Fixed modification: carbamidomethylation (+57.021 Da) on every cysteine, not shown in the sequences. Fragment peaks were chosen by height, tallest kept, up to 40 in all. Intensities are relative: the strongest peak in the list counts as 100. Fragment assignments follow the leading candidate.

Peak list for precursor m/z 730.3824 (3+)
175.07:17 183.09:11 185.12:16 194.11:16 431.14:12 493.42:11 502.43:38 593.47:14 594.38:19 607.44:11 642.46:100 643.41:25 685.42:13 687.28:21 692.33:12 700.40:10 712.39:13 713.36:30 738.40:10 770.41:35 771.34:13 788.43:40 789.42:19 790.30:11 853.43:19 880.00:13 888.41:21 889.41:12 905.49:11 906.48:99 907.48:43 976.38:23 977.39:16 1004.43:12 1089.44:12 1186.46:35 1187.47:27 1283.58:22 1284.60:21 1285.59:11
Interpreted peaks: 431.14 [y3], 790.30 [y6], 976.38 [y8], 1089.44 [y9], 1186.46 [y10], 1283.58 [y11], 642.46 [y11^2+], 713.36 [b7], 770.41 [b8], 906.48 [b9], 502.43 [b10^2+], 607.44 [b12^2+], 700.40 [b14^2+], 880.00 [b17^2+], 888.41 [b9-18], 493.42 [b10-18^2+], 771.34 [b8 iso1], 907.48 [b9 iso1], 977.39 [y8 iso1], 1187.47 [y10 iso1], 1284.60 [y11 iso1]
Peptide candidates:
1) R(+10.01)LSSASTGK(+8.01)PPLSVEDDFEK(+8.01) - 0.99
PTMs: a heavy SILAC label on R1, a heavy SILAC label on K9 and a heavy SILAC label on K20
Formula: C75[13C]18H151N17[15N]8O34
Theoretical neutral mass: 2188.1222 Da
Mass error: +1.4 ppm
Intensity explained: 66%
Bonds covered: 8 of 19
Order not shown by the fragments: R1-T7, S13-V14, E15-D17, F18-K20

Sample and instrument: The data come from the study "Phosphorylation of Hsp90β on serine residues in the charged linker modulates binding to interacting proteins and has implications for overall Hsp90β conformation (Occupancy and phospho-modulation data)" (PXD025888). This sample is of Homo sapiens origin. Spectra were acquired on Orbitrap Fusion. Expect fragment mass errors of up to 0.5 m/z.